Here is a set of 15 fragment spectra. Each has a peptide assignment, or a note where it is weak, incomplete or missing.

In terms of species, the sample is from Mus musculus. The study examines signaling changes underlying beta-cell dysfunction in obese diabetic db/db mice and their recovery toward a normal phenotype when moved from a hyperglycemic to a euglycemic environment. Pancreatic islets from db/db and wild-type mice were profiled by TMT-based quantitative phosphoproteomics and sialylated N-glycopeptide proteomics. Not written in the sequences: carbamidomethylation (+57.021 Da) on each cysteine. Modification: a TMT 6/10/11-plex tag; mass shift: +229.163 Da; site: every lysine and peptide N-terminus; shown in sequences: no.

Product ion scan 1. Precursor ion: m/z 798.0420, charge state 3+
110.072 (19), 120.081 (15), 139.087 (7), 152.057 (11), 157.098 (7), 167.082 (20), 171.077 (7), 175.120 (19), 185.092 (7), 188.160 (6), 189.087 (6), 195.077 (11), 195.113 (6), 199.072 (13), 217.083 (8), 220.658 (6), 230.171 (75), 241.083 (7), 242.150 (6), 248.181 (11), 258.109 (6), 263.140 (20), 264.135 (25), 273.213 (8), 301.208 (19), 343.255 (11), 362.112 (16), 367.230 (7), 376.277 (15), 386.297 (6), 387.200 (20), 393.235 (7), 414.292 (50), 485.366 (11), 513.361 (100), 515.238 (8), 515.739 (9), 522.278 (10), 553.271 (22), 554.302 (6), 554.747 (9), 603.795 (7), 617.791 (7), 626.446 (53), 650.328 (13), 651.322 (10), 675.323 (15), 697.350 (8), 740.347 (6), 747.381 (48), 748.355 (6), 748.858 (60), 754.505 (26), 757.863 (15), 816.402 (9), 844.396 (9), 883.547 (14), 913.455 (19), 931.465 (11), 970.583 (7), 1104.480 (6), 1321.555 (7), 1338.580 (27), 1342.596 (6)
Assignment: ALVIQESES(+79.97)PPSPPPS(+79.97)PDR
ID confidence: 80%
Next best: ALVIQESESPPS(+79.97)PPPS(+79.97)PDR, 15%
These differ only in where the modification sits.
Matched peaks for the first candidate:
- int. PS-CO, 157.098
- int. PS-H2O, 167.082
- y1, 175.120
- int. PS, 185.092
- int. ES-CO, 189.087
- int. PP, 195.113
- int. ES-H2O, 199.072
- int. ES, 217.083
- intact tag, 230.171
- int. IQ, 242.150
- int. QE, 258.109
- a1, 273.213
- b1, 301.208
- int. S(+79.97)PP, 362.112
- a2, 386.297
- y3, 387.200
- b2, 414.292
- a3, 485.366
- b3, 513.361
- y5-H3PO4, 553.271
- y10-H2O²⁺, 554.747
- b4, 626.446
- y6-H3PO4, 650.328
- y6-H3PO4 13C, 651.322
- y7-H3PO4, 747.381
- b5, 754.505
- b6, 883.547
- y9-H3PO4, 931.465
- b7, 970.583

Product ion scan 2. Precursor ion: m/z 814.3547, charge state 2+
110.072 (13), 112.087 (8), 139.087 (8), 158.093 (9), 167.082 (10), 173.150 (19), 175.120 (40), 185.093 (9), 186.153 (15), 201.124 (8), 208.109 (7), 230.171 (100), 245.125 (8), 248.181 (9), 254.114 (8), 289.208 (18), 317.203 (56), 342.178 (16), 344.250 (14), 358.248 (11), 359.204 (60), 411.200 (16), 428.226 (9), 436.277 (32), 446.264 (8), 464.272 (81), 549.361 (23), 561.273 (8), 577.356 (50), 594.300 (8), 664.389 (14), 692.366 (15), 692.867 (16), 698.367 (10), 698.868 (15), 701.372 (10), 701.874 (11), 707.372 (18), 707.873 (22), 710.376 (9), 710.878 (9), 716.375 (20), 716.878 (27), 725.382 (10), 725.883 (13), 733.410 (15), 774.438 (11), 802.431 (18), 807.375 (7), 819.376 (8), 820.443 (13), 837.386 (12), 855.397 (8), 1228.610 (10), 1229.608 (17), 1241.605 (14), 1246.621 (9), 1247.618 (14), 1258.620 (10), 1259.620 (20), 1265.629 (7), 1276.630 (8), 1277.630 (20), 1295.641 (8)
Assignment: SFISSS(+79.97)PSS(+79.97)PSR
ID confidence: 45%
Next best: SFISS(+79.97)SPSS(+79.97)PSR, 35%; SFISSSPS(+79.97)S(+79.97)PSR, 10%
These differ only in where the modification sits.
Matched peaks for the first candidate:
- imm(R-NH3), 112.087
- y1-NH3, 158.093
- y1, 175.120
- intact tag, 230.171
- y2-NH3, 245.125
- a1, 289.208
- b1, 317.203
- y3-NH3, 342.178
- y3, 359.204
- y4-H3PO4, 428.226
- a2, 436.277
- b2-H2O, 446.264
- b2, 464.272
- a3, 549.361
- b3, 577.356
- b4, 664.389
- b5-H2O, 733.410
- b6-H3PO4, 820.443

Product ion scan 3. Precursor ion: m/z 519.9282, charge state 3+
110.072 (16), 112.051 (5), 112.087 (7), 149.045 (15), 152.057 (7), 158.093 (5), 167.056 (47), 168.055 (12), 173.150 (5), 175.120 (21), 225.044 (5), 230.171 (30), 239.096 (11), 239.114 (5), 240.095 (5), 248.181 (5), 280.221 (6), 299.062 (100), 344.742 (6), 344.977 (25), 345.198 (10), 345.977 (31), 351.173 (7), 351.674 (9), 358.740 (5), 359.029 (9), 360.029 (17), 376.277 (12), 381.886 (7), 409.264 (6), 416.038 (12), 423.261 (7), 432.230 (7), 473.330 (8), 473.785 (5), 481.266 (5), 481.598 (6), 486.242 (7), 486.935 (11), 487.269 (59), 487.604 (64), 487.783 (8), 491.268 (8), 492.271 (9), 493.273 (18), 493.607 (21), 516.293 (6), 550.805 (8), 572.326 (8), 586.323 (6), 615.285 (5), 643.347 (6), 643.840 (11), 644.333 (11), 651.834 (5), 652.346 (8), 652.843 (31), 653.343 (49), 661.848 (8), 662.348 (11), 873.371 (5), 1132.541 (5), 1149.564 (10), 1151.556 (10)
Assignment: KEEEGS(+79.97)ANR
ID confidence: 99%
Next best: none close
Theoretical neutral mass: 1556.7601 Da; Bonds covered: 5 of 8
Matched peaks:
- imm(R-NH3), 112.087
- y1-NH3, 158.093
- y1, 175.120
- intact tag, 230.171
- b2²⁺, 358.740
- b3²⁺, 423.261
- y5-H3PO4, 486.242
- precursor-H3PO4³⁺, 487.269
- precursor-H3PO4³⁺ 13C, 487.604
- b4²⁺, 487.783
- b5²⁺, 516.293
- b6-H3PO4²⁺, 550.805
- b7-H3PO4²⁺, 586.323
- y6-H3PO4, 615.285
- b8-H3PO4²⁺, 643.347
- y8-H3PO4, 873.371

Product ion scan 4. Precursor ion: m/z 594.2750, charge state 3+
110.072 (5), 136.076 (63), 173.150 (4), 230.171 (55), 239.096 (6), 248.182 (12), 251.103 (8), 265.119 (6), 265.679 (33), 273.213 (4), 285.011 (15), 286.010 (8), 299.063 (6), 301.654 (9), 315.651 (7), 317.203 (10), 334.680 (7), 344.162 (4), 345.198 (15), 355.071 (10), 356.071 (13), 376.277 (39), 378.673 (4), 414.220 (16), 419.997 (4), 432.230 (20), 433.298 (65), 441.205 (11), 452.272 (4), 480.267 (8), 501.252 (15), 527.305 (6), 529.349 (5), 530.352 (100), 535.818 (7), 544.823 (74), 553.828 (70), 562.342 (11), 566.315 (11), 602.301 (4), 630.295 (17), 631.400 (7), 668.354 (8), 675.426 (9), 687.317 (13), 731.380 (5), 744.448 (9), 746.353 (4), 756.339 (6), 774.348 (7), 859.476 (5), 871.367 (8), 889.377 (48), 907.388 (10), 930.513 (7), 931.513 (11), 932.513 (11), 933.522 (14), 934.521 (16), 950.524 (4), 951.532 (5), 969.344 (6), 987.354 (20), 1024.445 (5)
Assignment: unidentified

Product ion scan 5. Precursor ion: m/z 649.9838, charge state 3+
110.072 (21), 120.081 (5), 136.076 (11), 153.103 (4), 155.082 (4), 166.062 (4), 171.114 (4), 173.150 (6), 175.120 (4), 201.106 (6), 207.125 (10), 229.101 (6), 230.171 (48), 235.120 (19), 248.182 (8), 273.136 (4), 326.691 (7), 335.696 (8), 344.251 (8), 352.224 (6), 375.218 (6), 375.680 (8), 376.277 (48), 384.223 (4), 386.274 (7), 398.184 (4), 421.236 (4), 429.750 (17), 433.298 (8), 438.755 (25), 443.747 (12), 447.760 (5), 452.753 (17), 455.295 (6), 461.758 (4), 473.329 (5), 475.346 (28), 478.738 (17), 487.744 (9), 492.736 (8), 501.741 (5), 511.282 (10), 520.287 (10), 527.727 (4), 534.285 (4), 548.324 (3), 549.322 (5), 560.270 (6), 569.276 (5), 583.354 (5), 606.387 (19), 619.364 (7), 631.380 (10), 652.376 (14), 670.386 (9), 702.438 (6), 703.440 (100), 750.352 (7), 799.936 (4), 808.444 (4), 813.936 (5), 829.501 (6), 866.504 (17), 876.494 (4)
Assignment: RS(+79.97)QSPHY(+79.97)PMVK
ID confidence: 50%
Next best: RS(+79.97)QS(+79.97)PHYPMVK, 35%; RSQS(+79.97)PHY(+79.97)PMVK, 10%
These differ only in where the modification sits.
Matched peaks for the first candidate:
- imm(H), 110.072
- imm(Y), 136.076
- int. PM-CO, 201.106
- int. PH-CO, 207.125
- int. PM, 229.101
- intact tag, 230.171
- int. PH, 235.120
- b4-H3PO4²⁺, 335.696
- y4²⁺, 352.224
- b4-H2O²⁺, 375.680
- y1, 376.277
- b5-H3PO4²⁺, 384.223
- b1, 386.274
- b6-H3PO4²⁺, 452.753
- b2-H3PO4, 455.295
- y2, 475.346
- b6-H2O²⁺, 492.736
- b6²⁺, 501.741
- b3-H3PO4, 583.354
- y3, 606.387
- b4-H3PO4, 670.386
- y4, 703.440
- b4-H2O, 750.352

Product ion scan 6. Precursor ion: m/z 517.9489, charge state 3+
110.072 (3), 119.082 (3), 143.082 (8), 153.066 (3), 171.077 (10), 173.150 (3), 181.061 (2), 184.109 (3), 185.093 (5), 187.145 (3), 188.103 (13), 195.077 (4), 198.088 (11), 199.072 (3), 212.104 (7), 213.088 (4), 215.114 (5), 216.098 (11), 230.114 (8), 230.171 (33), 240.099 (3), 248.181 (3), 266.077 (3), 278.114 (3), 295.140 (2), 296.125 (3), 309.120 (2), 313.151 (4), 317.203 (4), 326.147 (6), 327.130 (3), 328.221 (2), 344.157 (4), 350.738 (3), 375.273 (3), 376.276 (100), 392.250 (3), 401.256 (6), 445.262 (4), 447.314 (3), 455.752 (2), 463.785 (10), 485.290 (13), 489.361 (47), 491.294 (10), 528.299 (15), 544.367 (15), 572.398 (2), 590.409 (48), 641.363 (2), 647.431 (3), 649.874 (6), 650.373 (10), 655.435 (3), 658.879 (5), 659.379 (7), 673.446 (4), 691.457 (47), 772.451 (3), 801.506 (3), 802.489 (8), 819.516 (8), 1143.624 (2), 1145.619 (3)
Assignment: unidentified

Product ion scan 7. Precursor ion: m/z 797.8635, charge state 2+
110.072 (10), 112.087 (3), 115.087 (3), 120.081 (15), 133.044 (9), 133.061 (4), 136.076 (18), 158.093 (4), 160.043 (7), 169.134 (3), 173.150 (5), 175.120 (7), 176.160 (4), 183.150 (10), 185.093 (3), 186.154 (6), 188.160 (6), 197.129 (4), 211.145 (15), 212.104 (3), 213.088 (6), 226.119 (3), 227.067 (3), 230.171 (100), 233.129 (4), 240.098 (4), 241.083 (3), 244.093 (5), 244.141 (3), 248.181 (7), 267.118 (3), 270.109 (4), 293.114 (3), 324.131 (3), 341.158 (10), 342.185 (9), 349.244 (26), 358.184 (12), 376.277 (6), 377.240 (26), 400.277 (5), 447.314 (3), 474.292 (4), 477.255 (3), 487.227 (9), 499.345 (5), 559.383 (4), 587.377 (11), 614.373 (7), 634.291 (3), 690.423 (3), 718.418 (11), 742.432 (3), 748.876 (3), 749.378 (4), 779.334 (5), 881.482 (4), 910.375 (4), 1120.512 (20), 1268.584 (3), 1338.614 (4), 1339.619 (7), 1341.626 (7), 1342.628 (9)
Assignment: FPLMYEENS(+79.97)R
ID confidence: 99%
Next best: none close
Theoretical neutral mass: 1593.7101 Da; Bonds covered: 6 of 9
Matched peaks:
- imm(R-NH3), 112.087
- imm(F), 120.081
- imm(Y), 136.076
- y1-NH3, 158.093
- y1, 175.120
- intact tag, 230.171
- y2-H3PO4, 244.141
- int. PLM, 342.185
- a1, 349.244
- y3-H3PO4, 358.184
- b1, 377.240
- b2, 474.292
- y4-H3PO4, 487.227
- a3, 559.383
- b3, 587.377
- int. PLMYE, 634.291
- a4, 690.423
- b4, 718.418
- precursor-H3PO4²⁺, 748.876
- precursor-H3PO4²⁺ 13C, 749.378
- y6-H3PO4, 779.334
- b5, 881.482
- y7-H3PO4, 910.375
- y9-H3PO4, 1120.512

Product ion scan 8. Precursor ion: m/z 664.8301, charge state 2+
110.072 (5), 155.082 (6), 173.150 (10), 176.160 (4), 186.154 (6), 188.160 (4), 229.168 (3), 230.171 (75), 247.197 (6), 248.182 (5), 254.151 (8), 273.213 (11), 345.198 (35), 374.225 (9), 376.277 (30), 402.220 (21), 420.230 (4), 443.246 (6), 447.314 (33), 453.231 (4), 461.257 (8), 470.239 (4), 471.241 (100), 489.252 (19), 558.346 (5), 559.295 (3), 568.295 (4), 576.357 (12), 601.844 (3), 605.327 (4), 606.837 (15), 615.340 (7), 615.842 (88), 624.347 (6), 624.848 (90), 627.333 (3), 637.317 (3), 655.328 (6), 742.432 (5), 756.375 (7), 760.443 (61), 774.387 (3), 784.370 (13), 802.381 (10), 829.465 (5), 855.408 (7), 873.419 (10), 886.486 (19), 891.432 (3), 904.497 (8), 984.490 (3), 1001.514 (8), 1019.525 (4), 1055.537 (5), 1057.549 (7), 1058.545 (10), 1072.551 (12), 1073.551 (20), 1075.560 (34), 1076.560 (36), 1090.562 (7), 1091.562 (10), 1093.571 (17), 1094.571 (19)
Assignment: DGS(+79.97)PSQ(+0.98)AK
ID confidence: 90%
Next best: DGSPS(+79.97)Q(+0.98)AK, 5%
These differ only in where the modification sits.
Theoretical neutral mass: 1327.6427 Da; Bonds covered: 6 of 7
Matched peaks for the first candidate:
- intact tag, 230.171
- b1, 345.198
- a2, 374.225
- y1, 376.277
- b2, 402.220
- y2, 447.314
- b3-H3PO4, 471.241
- y3-H2O, 558.346
- b4-H3PO4, 568.295
- y3, 576.357
- precursor-H3PO4²⁺, 615.842
- b5-H3PO4, 655.328
- y5-H2O, 742.432
- y5, 760.443
- b6-H3PO4, 784.370
- y6-H3PO4, 829.465
- b7-H3PO4, 855.408
- y7-H3PO4, 886.486

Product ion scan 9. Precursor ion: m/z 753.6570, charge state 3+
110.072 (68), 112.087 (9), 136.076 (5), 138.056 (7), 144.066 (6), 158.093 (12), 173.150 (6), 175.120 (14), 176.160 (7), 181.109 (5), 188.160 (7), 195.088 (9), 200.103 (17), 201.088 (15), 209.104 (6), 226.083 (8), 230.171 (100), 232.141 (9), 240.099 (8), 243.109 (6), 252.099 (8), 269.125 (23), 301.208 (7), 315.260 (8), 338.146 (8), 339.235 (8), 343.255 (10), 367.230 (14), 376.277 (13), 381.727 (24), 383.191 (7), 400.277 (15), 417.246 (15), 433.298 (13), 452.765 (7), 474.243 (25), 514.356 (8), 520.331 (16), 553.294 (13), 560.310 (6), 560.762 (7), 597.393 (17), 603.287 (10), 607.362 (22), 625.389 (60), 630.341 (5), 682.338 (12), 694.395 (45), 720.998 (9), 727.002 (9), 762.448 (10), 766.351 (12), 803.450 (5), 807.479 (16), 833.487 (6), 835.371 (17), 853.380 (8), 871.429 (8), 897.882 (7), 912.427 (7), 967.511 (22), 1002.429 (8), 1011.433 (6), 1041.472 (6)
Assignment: HGEETEEERS(+79.97)YEGANGR
ID confidence: 90%
Next best: HGEET(+79.97)EEERSYEGANGR, 10%
These differ only in where the modification sits.
Theoretical neutral mass: 2257.9440 Da; Bonds covered: 10 of 16
Matched peaks for the first candidate:
- imm(H), 110.072
- imm(R-NH3), 112.087
- imm(Y), 136.076
- y1-NH3, 158.093
- y1, 175.120
- intact tag, 230.171
- y2, 232.141
- int. GAN, 243.109
- a1, 339.235
- b1, 367.230
- b5-H2O²⁺, 383.191
- y5, 474.243
- b3, 553.294
- y10-H3PO4²⁺, 560.762
- y6, 603.287
- b4, 682.338
- precursor-H3PO4³⁺, 720.998
- y7, 766.351
- y8-H3PO4, 835.371
- y16-H3PO4²⁺, 897.882
- b6, 912.427
- b7, 1041.472

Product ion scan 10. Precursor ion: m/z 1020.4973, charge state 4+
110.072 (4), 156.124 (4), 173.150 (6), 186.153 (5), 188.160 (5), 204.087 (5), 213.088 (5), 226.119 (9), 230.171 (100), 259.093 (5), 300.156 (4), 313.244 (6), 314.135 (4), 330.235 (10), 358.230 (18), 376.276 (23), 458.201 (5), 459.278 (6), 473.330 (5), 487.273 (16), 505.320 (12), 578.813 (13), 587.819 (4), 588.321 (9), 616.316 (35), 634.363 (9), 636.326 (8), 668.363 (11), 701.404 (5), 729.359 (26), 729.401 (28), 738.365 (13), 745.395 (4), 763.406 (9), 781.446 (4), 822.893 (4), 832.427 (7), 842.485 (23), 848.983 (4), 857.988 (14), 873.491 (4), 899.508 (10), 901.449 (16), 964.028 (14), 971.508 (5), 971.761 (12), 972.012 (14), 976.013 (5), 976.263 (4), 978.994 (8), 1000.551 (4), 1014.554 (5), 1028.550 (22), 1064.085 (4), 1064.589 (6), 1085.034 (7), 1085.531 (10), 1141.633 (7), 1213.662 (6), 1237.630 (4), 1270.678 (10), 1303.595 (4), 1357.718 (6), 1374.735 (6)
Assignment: QEELLGELESKPDTVIAN(+0.98)GEDRVS(+79.97)S(+79.97)EEEK
ID confidence: 90%
Next best: none close
Theoretical neutral mass: 4077.9529 Da; Bonds covered: 19 of 28
Matched peaks:
- int. PD, 213.088
- intact tag, 230.171
- int. EE, 259.093
- int. LGE, 300.156
- int. PDT, 314.135
- a1, 330.235
- b1, 358.230
- y1, 376.276
- int. GEDR, 458.201
- a2, 459.278
- b2, 487.273
- y2, 505.320
- a3, 588.321
- b3, 616.316
- y3, 634.363
- a4, 701.404
- b4, 729.401
- y4-H2O, 745.395
- y4, 763.406
- y5-H3PO4, 832.427
- b5, 842.485
- b11-H2O²⁺, 848.983
- b11²⁺, 857.988
- b6, 899.508
- b13²⁺, 964.028
- a7, 1000.551
- b14²⁺, 1014.554
- b7, 1028.550
- b15²⁺, 1064.085
- b15²⁺ 13C, 1064.589
- b8, 1141.633
- b18²⁺, 1213.662
- b9, 1270.678
- b10, 1357.718

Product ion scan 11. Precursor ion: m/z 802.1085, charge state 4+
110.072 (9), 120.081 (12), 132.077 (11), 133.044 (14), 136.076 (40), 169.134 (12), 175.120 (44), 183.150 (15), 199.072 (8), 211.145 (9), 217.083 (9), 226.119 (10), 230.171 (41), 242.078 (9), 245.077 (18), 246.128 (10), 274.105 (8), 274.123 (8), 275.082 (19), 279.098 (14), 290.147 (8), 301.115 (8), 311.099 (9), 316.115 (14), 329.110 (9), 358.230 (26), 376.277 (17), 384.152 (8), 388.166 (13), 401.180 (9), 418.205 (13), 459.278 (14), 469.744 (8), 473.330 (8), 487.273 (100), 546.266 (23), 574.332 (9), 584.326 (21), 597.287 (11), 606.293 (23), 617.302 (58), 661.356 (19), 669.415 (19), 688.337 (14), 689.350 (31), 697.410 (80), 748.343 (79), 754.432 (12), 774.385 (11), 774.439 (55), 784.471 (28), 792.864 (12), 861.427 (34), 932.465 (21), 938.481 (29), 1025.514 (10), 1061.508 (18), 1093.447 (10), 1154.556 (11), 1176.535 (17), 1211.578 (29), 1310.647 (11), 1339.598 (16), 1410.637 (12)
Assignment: QEPLGS(+79.97)DSEGVNCLAYDEAIMAQQDR
ID confidence: 95%
Next best: none close
Theoretical neutral mass: 3204.3944 Da; Bonds covered: 17 of 25
Matched peaks:
- imm(C(cam)), 133.044
- imm(Y), 136.076
- y1, 175.120
- int. PL-CO, 183.150
- int. SE-H2O, 199.072
- int. PL, 211.145
- int. SE, 217.083
- intact tag, 230.171
- int. DE, 245.077
- int. CL-CO, 246.128
- int. SEG, 274.105
- int. CL, 274.123
- int. NC, 275.082
- int. YD, 279.098
- y2, 290.147
- int. DEA, 316.115
- b1, 358.230
- int. NCL, 388.166
- y3-NH3, 401.180
- y3, 418.205
- a2, 459.278
- b2, 487.273
- y4, 546.266
- b3, 584.326
- y5, 617.302
- a4, 669.415
- b4, 697.410
- y6, 748.343
- b5, 754.432
- y7, 861.427
- y8, 932.465
- b7-H3PO4, 938.481
- b8-H3PO4, 1025.514
- y9, 1061.508
- b9-H3PO4, 1154.556
- y10, 1176.535
- b10-H3PO4, 1211.578
- b11-H3PO4, 1310.647
- y11, 1339.598
- y12, 1410.637

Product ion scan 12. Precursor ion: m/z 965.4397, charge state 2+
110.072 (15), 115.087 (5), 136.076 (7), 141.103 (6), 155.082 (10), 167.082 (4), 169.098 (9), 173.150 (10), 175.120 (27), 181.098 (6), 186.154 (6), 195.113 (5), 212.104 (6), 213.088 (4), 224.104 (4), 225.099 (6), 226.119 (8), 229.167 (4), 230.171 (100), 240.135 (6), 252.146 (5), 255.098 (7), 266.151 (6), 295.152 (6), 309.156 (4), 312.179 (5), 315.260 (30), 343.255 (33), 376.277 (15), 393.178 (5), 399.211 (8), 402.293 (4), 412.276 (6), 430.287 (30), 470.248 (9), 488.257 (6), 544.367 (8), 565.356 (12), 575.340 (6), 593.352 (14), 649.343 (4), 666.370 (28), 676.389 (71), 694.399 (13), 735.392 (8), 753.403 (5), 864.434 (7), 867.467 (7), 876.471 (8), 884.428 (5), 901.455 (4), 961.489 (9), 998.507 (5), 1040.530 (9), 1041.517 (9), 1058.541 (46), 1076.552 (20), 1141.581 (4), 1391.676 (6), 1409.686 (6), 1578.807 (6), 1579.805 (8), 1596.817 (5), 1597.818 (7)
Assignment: ISYT(+79.97)PPES(+79.97)PVASHR
ID confidence: 99%
Next best: none close
Theoretical neutral mass: 1928.8638 Da; Bonds covered: 8 of 13
Matched peaks:
- imm(H), 110.072
- imm(Y), 136.076
- y1, 175.120
- int. PP, 195.113
- int. SH, 225.099
- intact tag, 230.171
- y2-NH3, 295.152
- y2, 312.179
- a1, 315.260
- b1, 343.255
- y3, 399.211
- a2, 402.293
- b2-H2O, 412.276
- b2, 430.287
- y4, 470.248
- a3, 565.356
- b3-H2O, 575.340
- b3, 593.352
- y6-NH3, 649.343
- y6, 666.370
- b4-H3PO4, 676.389
- y7-H3PO4, 735.392
- y8-H3PO4, 864.434
- y9-H3PO4, 961.489
- y10-H3PO4, 1058.541

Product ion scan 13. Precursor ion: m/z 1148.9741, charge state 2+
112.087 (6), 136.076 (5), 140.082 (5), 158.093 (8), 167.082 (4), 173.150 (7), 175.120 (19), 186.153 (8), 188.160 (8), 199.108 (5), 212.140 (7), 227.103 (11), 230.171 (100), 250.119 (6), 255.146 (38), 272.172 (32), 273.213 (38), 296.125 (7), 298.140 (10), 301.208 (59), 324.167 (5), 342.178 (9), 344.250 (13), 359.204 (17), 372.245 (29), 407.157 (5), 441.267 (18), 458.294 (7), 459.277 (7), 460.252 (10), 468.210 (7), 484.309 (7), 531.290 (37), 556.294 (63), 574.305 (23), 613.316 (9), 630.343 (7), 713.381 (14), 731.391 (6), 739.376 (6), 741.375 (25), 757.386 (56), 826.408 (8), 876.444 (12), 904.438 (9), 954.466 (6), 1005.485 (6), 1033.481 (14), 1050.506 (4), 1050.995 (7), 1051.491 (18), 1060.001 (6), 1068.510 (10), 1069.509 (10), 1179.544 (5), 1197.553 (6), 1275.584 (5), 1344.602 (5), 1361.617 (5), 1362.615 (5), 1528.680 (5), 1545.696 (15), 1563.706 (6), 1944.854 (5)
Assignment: AAS(+79.97)DGQYENQS(+79.97)PEATSPR
ID confidence: 99%
Next best: none close
Theoretical neutral mass: 2295.9249 Da; Bonds covered: 8 of 17
Matched peaks:
- imm(R-NH3), 112.087
- imm(Y), 136.076
- y1-NH3, 158.093
- y1, 175.120
- int. PE-CO, 199.108
- int. PE, 227.103
- intact tag, 230.171
- y2-NH3, 255.146
- y2, 272.172
- a1, 273.213
- int. PEA, 298.140
- b1, 301.208
- y3-NH3, 342.178
- a2, 344.250
- y3, 359.204
- b2, 372.245
- int. YEN, 407.157
- b3-H3PO4, 441.267
- y4, 460.252
- y5, 531.290
- b4-H3PO4, 556.294
- b5-H3PO4, 613.316
- y7-H2O, 739.376
- b6-H3PO4, 741.375
- y7, 757.386
- y8-H3PO4, 826.408
- b7-H3PO4, 904.438
- y9-H3PO4, 954.466
- b8-H3PO4, 1033.481
- y10-H3PO4, 1068.510
- y10-H3PO4 13C, 1069.509
- y11-H3PO4, 1197.553
- b10-H3PO4, 1275.584
- y14-H3PO4, 1545.696

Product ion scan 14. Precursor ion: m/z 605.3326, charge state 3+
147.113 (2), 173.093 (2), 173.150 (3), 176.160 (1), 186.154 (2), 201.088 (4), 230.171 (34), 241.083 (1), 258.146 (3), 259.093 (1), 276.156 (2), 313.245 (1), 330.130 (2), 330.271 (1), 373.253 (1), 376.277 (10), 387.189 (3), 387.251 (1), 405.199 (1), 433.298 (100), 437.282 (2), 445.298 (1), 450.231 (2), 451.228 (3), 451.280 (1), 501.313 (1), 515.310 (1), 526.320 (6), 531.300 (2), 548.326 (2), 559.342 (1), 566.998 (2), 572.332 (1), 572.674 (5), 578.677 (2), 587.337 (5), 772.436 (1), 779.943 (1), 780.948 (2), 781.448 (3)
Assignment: no peptide assigned

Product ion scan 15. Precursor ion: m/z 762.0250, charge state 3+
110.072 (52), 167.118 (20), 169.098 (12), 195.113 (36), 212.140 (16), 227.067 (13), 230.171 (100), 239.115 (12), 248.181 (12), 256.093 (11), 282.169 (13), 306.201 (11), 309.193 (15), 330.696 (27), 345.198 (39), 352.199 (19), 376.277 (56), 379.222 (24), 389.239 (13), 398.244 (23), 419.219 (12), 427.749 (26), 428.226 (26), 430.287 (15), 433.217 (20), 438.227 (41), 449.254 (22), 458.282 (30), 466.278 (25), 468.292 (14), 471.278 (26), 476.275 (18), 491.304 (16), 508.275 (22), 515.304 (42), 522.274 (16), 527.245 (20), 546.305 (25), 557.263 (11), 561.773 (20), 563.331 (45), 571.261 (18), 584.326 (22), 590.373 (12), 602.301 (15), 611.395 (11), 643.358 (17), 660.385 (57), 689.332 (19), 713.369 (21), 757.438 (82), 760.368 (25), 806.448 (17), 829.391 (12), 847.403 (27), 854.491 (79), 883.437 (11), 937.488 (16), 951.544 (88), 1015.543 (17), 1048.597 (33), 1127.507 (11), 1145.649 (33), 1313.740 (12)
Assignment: NEESASHS(+79.97)PVMSEVDK
ID confidence: 98%
Next best: none close
Theoretical neutral mass: 2283.0496 Da; Bonds covered: 9 of 15
Matched peaks:
- imm(H), 110.072
- intact tag, 230.171
- y1, 376.277
- y2, 491.304
- b8-H3PO4²⁺, 527.245
- y3, 590.373
- b3, 602.301
- b4, 689.332
- b5, 760.368
- y5, 806.448
- b6-H2O, 829.391
- b6, 847.403
- y6, 937.488